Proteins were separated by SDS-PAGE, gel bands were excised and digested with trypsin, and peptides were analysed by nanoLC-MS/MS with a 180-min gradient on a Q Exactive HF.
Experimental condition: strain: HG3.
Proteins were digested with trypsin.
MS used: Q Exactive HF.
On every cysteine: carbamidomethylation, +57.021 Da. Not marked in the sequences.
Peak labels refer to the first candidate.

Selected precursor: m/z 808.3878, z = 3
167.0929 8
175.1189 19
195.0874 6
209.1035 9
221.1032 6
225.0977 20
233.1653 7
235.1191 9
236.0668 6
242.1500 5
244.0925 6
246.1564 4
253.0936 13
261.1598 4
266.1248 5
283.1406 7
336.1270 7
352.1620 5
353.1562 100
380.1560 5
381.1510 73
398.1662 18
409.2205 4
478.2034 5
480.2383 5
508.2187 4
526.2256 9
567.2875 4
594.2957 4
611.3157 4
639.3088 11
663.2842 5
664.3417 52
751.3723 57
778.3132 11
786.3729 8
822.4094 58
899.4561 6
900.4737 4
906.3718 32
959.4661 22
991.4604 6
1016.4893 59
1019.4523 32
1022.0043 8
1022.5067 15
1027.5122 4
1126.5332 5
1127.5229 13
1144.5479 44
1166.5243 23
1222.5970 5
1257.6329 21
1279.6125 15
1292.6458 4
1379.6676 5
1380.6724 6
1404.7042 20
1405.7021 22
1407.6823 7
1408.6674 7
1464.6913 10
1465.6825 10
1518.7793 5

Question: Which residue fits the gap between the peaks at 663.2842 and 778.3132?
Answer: Peak-to-peak difference 115.0290; matches aspartate (D), residue mass 115.0269.

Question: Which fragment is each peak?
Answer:
175.1189 y1
246.1564 y2
409.2205 y3
567.2875 y5
664.3417 y6
751.3723 y7
822.4094 y8
959.4661 y9
480.2383 y9++
1016.4893 y10
1144.5479 y11
1257.6329 y12
1404.7042 y13
1022.0043 y20++
244.0925 b3
381.1510 b4
478.2034 b5
663.2842 b8
778.3132 b9
906.3718 b10
1019.4523 b11
1166.5243 b12
1279.6125 b13
1464.6913 b15
1126.5332 y11-H2O
1127.5229 y11-NH3
353.1562 a4
991.4604 a11
167.0929 internal GH-CO
195.0874 internal GH
209.1035 internal HA
225.0977 internal DH-CO
233.1653 internal IF-CO
235.1191 internal HP
242.1500 internal QI
253.0936 internal DH
261.1598 internal IF
266.1248 internal GHA
283.1406 internal PGGA
398.1662 internal PGGAD
526.2256 internal PGGADQ
1022.5067 y20++ 13C
1405.7021 y13 13C
1465.6825 b15 13C

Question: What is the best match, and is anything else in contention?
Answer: GADHPGGADQIFIQGHASPGTYAR, probability 0.99

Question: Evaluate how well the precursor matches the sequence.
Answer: Since the calculated m/z is 808.3877, the error works out to +0.1 ppm.

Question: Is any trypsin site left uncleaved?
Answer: No, none.